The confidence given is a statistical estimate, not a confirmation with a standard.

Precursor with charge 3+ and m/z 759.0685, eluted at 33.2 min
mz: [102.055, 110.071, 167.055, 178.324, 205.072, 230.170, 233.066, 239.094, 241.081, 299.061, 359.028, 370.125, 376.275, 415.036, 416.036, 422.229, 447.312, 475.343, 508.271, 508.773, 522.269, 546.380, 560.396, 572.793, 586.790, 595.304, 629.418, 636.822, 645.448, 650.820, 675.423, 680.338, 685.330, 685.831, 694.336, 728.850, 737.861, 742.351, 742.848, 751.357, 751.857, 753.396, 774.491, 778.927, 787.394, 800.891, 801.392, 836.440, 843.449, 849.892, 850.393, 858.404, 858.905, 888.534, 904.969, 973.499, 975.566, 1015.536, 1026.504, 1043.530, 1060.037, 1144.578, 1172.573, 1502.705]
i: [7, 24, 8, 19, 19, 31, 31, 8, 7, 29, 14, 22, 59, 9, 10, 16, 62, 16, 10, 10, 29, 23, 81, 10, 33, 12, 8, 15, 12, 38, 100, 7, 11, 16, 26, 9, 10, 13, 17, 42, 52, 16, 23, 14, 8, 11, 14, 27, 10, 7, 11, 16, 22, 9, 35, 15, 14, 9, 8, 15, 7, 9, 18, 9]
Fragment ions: 102.055: Imm-E; 230.170: intact tag; 376.275: y1; 422.229: b5^2+; 447.312: y2; 522.269: b7^2+; 560.396: y3; 586.790: b8^2+; 650.820: b9^2+; 675.423: y4; 685.330: b10-18^2+; 685.831: b10-18^2+ 13C; 694.336: b10^2+; 742.351: b11-18^2+; 742.848: b11-17^2+; 751.357: b11^2+; 751.857: b11^2+ 13C; 753.396: prec-17^3+; 774.491: y5; 800.891: b12^2+; 801.392: b12^2+ 13C; 843.449: b5; 849.892: b13-17^2+; 850.393: b13-17^2+ 13C; 858.404: b13^2+; 858.905: b13^2+ 13C; 888.534: y6; 975.566: y7; 1015.536: a7; 1026.504: b7-17; 1043.530: b7; 1144.578: a8; 1172.573: b8
ID: [TMT6plex]-RQAEEAEEQSNVN[Deamidated]LAK[TMT6plex], probability 99%
PTMs: a TMT 6/10/11-plex tag on the N-terminus, deamidation on N13 and a TMT 6/10/11-plex tag on K16
Calculated mass: 2274.1857 Da
Intensity explained: 65%
Bonds covered: 10 of 15
Measured neutral mass: 2274.184 Da

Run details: This one is from Mus musculus. Recorded for this sample: strain: C57BL/6J; material: quadriceps muscle; extract: TiO2 phosphopeptide enrichment (acetyl-lysine flow-through); sex: female; mixed groups: young, aged, aged + Corylin, pooled reference. Proteins were proteolysed with trypsin. MS used: Orbitrap Fusion Lumos.